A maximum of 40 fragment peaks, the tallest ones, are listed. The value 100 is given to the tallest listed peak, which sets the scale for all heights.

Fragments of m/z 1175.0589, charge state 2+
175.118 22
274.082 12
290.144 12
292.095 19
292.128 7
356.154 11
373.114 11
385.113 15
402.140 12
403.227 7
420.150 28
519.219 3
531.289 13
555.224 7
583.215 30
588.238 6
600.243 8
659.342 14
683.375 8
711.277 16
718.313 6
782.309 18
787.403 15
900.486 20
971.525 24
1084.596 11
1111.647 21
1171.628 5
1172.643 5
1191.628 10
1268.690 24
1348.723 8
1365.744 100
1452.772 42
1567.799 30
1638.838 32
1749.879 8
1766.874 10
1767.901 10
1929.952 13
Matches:
1. (+57.02)-M(+15.99)SQYQADSPPSLALQQQIDR - moderate, 75%
2. anything else - very weak, 25%
Observed mass: 2348.103 Da
Assigned peaks:
175.118 22 y1+
274.082 12 b2-H2O+
290.144 12 y2+
292.095 19 b2+
292.128 7 QY internal
356.154 11 b3-CH4SO+
373.114 11 unassigned
385.113 15 unassigned
402.140 12 b3-H2O+
403.227 7 y3+
420.150 28 b3+
519.219 3 b4-CH4SO+
531.289 13 y4+
555.224 7 a4+
583.215 30 b4+
588.238 6 unassigned
600.243 8 unassigned
659.342 14 y5+
683.375 8 y12++
711.277 16 b5+
718.313 6 b6-CH4SO+
782.309 18 b6+
787.403 15 y6+
900.486 20 y7+
971.525 24 y8+
1084.596 11 y9+
1111.647 21 unassigned
1171.628 5 y10+
1172.643 5 unassigned
1191.628 10 unassigned
1268.690 24 y11+
1348.723 8 y12-NH3+
1365.744 100 y12+
1452.772 42 y13+
1567.799 30 y14+
1638.838 32 y15+
1749.879 8 y16-NH3+
1766.874 10 unassigned
1767.901 10 unassigned
1929.952 13 y17+

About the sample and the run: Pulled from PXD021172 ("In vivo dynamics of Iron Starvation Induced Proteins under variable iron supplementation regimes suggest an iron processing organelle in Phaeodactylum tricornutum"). Sample: Phaeodactylum tricornutum. Sample conditions: material: cells. Proteins were cut into peptides with trypsin. Instrument of acquisition: Q Exactive Plus.